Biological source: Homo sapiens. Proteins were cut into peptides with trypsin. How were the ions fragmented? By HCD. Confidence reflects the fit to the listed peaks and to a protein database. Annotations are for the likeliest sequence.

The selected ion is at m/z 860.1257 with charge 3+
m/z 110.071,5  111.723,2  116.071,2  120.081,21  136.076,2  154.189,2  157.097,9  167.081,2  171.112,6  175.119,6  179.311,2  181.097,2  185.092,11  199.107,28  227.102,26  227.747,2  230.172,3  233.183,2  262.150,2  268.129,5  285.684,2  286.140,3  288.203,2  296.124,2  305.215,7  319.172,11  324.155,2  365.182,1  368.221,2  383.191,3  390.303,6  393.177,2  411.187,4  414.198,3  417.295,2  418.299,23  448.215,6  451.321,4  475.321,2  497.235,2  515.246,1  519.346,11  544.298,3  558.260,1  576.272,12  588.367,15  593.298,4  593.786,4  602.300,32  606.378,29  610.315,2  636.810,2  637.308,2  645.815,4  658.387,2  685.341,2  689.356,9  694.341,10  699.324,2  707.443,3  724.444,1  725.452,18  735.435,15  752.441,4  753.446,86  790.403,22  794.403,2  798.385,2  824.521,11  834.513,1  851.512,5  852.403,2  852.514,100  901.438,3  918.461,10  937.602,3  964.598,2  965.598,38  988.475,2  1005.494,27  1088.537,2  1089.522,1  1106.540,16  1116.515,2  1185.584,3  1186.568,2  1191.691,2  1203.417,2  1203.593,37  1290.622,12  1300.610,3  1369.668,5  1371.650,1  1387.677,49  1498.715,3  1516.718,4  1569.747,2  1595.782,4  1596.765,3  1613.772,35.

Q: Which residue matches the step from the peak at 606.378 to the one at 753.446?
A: Delta = 147.068; match: phenylalanine (F) (residue mass 147.068).

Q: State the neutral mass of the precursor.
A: Result 2577.355 Da; calc: (m/z − 1.00728) × 3.

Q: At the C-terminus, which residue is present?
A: R, that is, arginine.

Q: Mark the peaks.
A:
- 175.119: y1
- 262.150: y2
- 319.172: y3
- 448.215: y4
- 576.272: y5
- 689.356: y6
- 790.403: y7
- 918.461: y8
- 1005.494: y9
- 1106.540: y10
- 1203.593: y11
- 602.300: y11^2+
- 1290.622: y12
- 645.815: y12^2+
- 1387.677: y13
- 694.341: y13^2+
- 1516.718: y14
- 1613.772: y15
- 418.299: b1
- 519.346: b2
- 606.378: b3
- 753.446: b4
- 852.514: b5
- 965.598: b6
- 1191.691: b8
- 558.260: y5-H2O
- 901.438: y8-NH3
- 988.475: y9-NH3
- 1088.537: y10-H2O
- 1089.522: y10-NH3
- 1185.584: y11-H2O
- 1186.568: y11-NH3
- 593.298: y11-H2O^2+
- 593.786: y11-NH3^2+
- 636.810: y12-H2O^2+
- 637.308: y12-NH3^2+
- 1369.668: y13-H2O
- 685.341: y13-H2O^2+
- 1498.715: y14-H2O
- 798.385: y15-H2O^2+
- 588.367: b3-H2O
- 735.435: b4-H2O
- 390.303: a1
- 725.452: a4
- 824.521: a5
- 937.602: a6
- 157.097: PS-CO internal
- 167.081: PS-H2O internal
- 171.112: PT-CO internal
- 181.097: PT-H2O internal
- 185.092: PS internal
- 199.107: PT internal
- 227.102: PE internal
- 268.129: SPT-H2O internal
- 286.140: SPT internal
- 324.155: PEP internal
- 383.191: PSPT internal
- 411.187: PEPS internal
- 414.198: PTSQ internal
- 515.246: PTSQT internal
- 120.081: imm. F
- 305.215: tag ion

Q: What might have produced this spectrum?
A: [TMTpro]-ITSFVIPEPSPTSQTIQEGSR (confidence 0.99)

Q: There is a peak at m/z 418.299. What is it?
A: m/z 418.299 is identified as b1, representing the first residue (I), charge 1+.